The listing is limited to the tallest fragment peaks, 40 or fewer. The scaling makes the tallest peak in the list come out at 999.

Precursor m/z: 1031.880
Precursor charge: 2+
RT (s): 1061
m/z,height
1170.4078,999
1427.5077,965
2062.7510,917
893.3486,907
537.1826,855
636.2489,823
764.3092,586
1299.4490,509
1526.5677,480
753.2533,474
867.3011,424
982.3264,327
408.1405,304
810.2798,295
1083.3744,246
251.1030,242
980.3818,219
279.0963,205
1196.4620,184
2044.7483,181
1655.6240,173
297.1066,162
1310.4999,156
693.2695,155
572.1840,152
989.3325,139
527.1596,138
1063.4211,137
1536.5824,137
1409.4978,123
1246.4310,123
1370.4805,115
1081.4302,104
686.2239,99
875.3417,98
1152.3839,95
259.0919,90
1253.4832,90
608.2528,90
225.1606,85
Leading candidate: DYEEVGAESTDGGPEDDDY - 0.99
PTMs: none | Elemental formula: C84H115N19O42 | Theoretical neutral mass: 2061.7447 Da | Share of listed intensity explained: 95% | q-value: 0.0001 | Measured neutral mass: 2061.745 Da | Stretches of unproven order: D1-Y2, P14-E15, D18-Y19
Marked peaks: 251.1030 = a2, 259.0919 = int EE, 279.0963 = b2, 297.1066 = y2, 408.1405 = b3, 527.1596 = y4, 537.1826 = b4, 572.1840 = int PEDDD, 608.2528 = a5, 636.2489 = b5, 693.2695 = b6, 753.2533 = y6, 764.3092 = b7, 810.2798 = y7, 867.3011 = y8, 875.3417 = b8-H2O, 893.3486 = b8, 980.3818 = b9, 982.3264 = y9, 1063.4211 = b10-H2O, 1081.4302 = b10, 1083.3744 = y10, 1152.3839 = y11-H2O, 1170.4078 = y11, 1196.4620 = b11, 1253.4832 = b12, 1299.4490 = y12, 1310.4999 = b13, 1370.4805 = y13, 1409.4978 = y14-H2O, 1427.5077 = y14, 1526.5677 = y15, 1536.5824 = b15, 1655.6240 = y16, 2062.7510 = p

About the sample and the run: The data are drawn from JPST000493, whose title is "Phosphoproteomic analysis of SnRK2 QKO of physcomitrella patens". The digestion used trypsin. For these measurements the instrument was TripleTOF 5600.